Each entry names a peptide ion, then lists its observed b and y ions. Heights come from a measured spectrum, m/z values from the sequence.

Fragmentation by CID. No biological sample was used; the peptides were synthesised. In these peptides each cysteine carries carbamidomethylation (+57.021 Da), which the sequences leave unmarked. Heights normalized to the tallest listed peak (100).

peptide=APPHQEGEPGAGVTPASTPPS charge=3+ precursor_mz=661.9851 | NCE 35
203.103 2 y2
300.155 19 y3
401.203 1 y4
423.691 3 b8(2+)
500.728 1 b10(2+)
536.246 4 b11(2+)
564.757 1 b12(2+)
614.291 12 b13(2+)
717.331 2 b7
748.860 2 b16(2+)
757.373 4 y8
792.376 5 b17(2+)
842.900 100 b18(2+)
846.374 2 b8
891.426 9 b19(2+)
913.463 2 y10
939.953 1 b20(2+)

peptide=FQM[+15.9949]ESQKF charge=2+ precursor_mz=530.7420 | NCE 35
166.086 10 y1
276.134 50 b2
294.181 26 y2
393.179 2 y6(2+)
422.240 10 y3
423.170 16 b3
448.203 20 b7(2+)
457.208 44 y7(2+)
509.272 39 y4
552.212 22 b4
638.314 22 y5
639.244 14 b5
767.303 45 b6
785.350 100 y6
895.398 20 b7
913.408 4 y7

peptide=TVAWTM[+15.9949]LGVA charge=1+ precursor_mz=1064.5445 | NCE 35
506.264 5 y5
607.312 5 y6
706.323 3 b6
793.391 10 y7
819.407 11 b7
864.428 15 y8
876.428 13 b8
963.497 5 y9
975.497 100 b9

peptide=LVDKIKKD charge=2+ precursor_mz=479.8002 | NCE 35
213.160 10 b2
262.140 12 y2
316.211 5 y5(2+)
328.187 6 b3
349.234 3 b6(2+)
373.724 16 y6(2+)
390.235 6 y3
413.281 100 b7(2+)
423.258 17 y7(2+)
456.282 8 b4
503.319 10 y4
569.366 12 b5
631.414 16 y5
697.461 12 b6
746.441 42 y6
825.556 3 b7
845.509 3 y7

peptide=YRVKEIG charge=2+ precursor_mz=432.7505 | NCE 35
189.123 12 y2
274.171 3 b4(2+)
318.166 2 y3
320.172 11 b2
338.692 18 b5(2+)
351.219 2 y6(2+)
395.235 100 b6(2+)
419.240 7 b3
446.261 2 y4
545.329 5 y5
547.335 35 b4
676.378 35 b5

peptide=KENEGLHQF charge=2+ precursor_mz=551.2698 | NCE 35
166.086 1 y1
258.145 2 b2
294.145 12 y2
372.188 1 b3
404.701 26 b7(2+)
431.204 19 y3
468.730 100 b8(2+)
501.230 5 b4
558.252 1 b5
601.309 13 y5
671.336 19 b6
730.352 4 y6
808.395 69 b7
844.395 14 y7
973.437 20 y8

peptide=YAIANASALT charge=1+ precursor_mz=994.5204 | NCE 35
533.272 3 b5
576.299 4 y6
604.309 8 b6
647.336 4 y7
691.341 7 b7
760.420 4 y8
762.378 39 b8
875.462 100 b9

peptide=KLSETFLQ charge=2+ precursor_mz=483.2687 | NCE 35
147.076 22 y1
242.186 5 b2
260.160 20 y2
329.218 3 b3
407.229 12 y3
410.234 7 b7(2+)
458.261 16 b4
508.277 13 y4
559.309 11 b5
637.319 4 y5
706.377 32 b6
724.351 8 y6
819.461 100 b7

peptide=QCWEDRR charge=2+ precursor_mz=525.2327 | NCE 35
175.119 20 y1
331.220 100 y2
446.247 10 y3
461.203 20 y6(2+)
719.245 40 b5

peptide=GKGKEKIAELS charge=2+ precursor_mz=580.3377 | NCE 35
186.124 4 b2
219.134 4 y2
243.145 1 b3
371.240 5 b4
406.753 2 b8(2+)
419.214 2 y4
459.269 2 y8(2+)
471.274 22 b9(2+)
487.779 4 y9(2+)
500.283 5 b5
527.816 100 b10(2+)
532.298 9 y5
551.827 4 y10(2+)
628.378 15 b6
660.393 4 y6
741.462 10 b7
789.435 9 y7
812.499 11 b8
917.530 12 y8
941.541 11 b9
974.552 16 y9

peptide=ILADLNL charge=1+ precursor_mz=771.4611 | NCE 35
227.175 3 b2
246.145 5 y2
298.213 3 b3
359.229 5 y3
413.239 58 b4
474.256 8 y4
526.324 85 b5
545.293 23 y5
640.366 100 b6
658.377 12 y6

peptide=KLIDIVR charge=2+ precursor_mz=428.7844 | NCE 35
175.119 5 y1
242.186 9 b2
274.187 3 y2
308.195 1 y5(2+)
355.270 9 b3
364.737 5 y6(2+)
387.271 25 y3
470.297 13 b4
502.298 28 y4
583.381 1 b5
615.382 100 y5
682.450 4 b6
728.466 100 y6

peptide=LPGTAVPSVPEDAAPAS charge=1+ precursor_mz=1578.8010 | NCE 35
539.319 5 b6
660.284 2 y7
723.404 4 b8
757.336 35 y8
822.472 44 b9
856.405 4 y9
919.525 1 b10
1040.490 100 y11
1048.567 5 b11
1139.558 10 y12
1163.594 20 b12
1210.595 1 y13
1234.631 9 b13
1305.668 46 b14
1368.664 14 y15
1465.717 6 y16
1473.758 15 b16

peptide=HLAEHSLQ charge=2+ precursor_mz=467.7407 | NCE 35
147.076 50 y1
242.629 4 y4(2+)
251.150 65 b2
260.160 33 y2
294.648 11 b5(2+)
322.187 5 b3
338.164 74 b6(2+)
342.669 1 y6(2+)
347.193 12 y3
394.706 69 b7(2+)
399.211 3 y7(2+)
451.230 27 b4
484.251 8 y4
588.289 49 b5
613.294 8 y5
675.321 42 b6
684.331 97 y6
788.405 100 b7
797.415 28 y7